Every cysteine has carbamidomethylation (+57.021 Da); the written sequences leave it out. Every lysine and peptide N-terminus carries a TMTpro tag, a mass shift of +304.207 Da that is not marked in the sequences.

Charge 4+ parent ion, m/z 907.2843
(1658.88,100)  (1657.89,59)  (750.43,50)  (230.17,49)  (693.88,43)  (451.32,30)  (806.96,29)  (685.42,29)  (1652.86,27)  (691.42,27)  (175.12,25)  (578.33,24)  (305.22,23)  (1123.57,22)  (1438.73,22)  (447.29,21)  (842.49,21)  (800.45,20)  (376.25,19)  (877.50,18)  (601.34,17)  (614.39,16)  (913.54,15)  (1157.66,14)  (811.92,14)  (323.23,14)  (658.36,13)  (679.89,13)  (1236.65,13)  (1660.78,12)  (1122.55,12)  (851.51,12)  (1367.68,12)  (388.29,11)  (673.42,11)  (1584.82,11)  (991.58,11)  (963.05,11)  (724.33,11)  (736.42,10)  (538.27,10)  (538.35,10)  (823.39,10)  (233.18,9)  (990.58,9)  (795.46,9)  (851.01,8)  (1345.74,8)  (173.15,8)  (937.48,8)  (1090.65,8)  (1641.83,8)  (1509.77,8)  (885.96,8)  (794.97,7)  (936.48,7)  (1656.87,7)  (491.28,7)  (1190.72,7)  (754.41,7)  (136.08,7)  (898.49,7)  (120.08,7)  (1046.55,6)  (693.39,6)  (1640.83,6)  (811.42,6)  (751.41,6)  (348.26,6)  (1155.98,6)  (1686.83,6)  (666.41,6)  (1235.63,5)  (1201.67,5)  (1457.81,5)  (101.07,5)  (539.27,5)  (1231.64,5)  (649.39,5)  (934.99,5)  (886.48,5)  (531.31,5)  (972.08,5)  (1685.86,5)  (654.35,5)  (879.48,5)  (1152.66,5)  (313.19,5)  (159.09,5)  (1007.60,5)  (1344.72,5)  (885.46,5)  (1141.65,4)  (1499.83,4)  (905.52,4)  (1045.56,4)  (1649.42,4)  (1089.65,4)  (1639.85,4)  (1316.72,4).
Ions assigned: 451.32 -> y1 | 614.39 -> y2 | 685.42 -> y3 | 800.45 -> y4 | 913.54 -> y5 | 673.42 -> y6²⁺ | 794.97 -> y8²⁺ | 851.51 -> y9²⁺ | 972.08 -> y11²⁺ | 1007.60 -> y12²⁺ | 991.58 -> y18³⁺ | 491.28 -> b2 | 654.35 -> b3 | 1201.67 -> b5 | 601.34 -> b5²⁺ | 658.36 -> b6²⁺ | 693.88 -> b7²⁺ | 1499.83 -> b8 | 750.43 -> b8²⁺ | 806.96 -> b9²⁺ | 842.49 -> b10²⁺ | 963.05 -> b12²⁺ | 313.19 -> LAQ internal | 101.07 -> immonium Q | 136.08 -> immonium Y | 305.22 -> intact tag | 795.46 -> y8²⁺ isotope
Top candidate: GEYKDNALLAQLIQDKLDAYK
Certainty: 99%
Could also be: -
PTMs: only the fixed ones
Calculated monoisotopic mass: 3625.0873 Da
Mass error: +5.7 ppm
Explained intensity: 32%
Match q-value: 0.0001
Source protein: Syntaxin-binding protein 1 (Stxbp1, O08599)
Observed mass: 3625.108 Da
Residues whose order the peaks leave open: G1-E2, K4-D5, Q11-L12, Q14-D15
Probably co-isolated: AAMIWIVGEYAER, charge 2, m/z 906.99; its peaks: 175.12 -> y1 | 447.29 -> b2 | 578.33 -> b3 | 691.42 -> b4 | 724.33 -> y6 | 877.50 -> b5 | 936.48 -> y8 | 990.58 -> b6 | 1089.65 -> b7

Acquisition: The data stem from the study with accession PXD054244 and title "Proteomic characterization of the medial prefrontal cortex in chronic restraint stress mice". The specimen is from Mus musculus. Digestion was done with trypsin. The mass spectrometer used for acquisition was Orbitrap Fusion Lumos.